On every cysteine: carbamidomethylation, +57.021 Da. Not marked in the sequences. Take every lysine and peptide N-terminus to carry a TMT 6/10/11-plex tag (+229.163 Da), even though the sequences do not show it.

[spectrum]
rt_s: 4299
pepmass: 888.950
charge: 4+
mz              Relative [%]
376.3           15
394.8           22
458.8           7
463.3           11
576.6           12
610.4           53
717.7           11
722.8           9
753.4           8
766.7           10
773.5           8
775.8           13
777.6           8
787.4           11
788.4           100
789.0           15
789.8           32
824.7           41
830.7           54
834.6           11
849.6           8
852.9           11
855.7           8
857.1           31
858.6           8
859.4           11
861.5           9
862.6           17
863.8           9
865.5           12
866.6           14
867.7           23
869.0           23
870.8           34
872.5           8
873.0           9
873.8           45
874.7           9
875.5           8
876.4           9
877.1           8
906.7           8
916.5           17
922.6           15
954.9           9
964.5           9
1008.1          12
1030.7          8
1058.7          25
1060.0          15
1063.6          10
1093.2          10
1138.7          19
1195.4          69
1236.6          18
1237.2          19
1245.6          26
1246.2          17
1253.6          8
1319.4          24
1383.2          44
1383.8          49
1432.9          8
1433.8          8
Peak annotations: y1 +K 376.3, y2 +S 463.3, y3 +L 576.6, y5 +PD 788.4, y5 2+ 394.8, y6 +Q 916.5, y6 2+ 458.8, y7 +F 1063.6, b6 862.6, b7 2+ +K 610.4, b10 2+ +PFS 775.8, b12 2+ +GE 869.0, b14 2+ +DY 1008.1, b15 2+ +T 1058.7, b16 2+ +C 1138.7, b17 2+ +I 1195.4, b18 2+ +T 1245.6, b19 2+ +F 1319.4, b20 2+ +Q 1383.2, b18-H2O 2+ 1236.6, b6 iso1 863.8
What it could be:
#1 AGDM[Oxidation]ELKPFSGEDYTCITFQPDLSK | 0.99
Modifications: oxidation on M4
Chemical formula: C149[13C]12H249N32[15N]3O50S2
Theoretical neutral mass: 3551.7773 Da
Share of listed intensity explained: 45%
Bond coverage: 14 of 24
Protein: DNA topoisomerase 2-alpha (Top2a, Q01320)
Residues: 200-224
Species: Mus musculus
Measured neutral mass: 3551.771 Da

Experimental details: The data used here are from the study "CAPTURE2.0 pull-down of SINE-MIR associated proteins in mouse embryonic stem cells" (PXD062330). organism=Mus musculus. CAPTURE2.0 biotin pull-down eluates digested on S-Trap micro columns, TMTsixplex labelled and pooled; nanoLC on ACQUITY BEH C18 column coupled to Orbitrap Eclipse Tribrid, LC-MS/MS. The digesting enzyme was trypsin. The measurements used Orbitrap Eclipse as the mass spectrometer and CID for fragmentation. Fragments were measured at unit resolution, so match them within 0.5 m/z.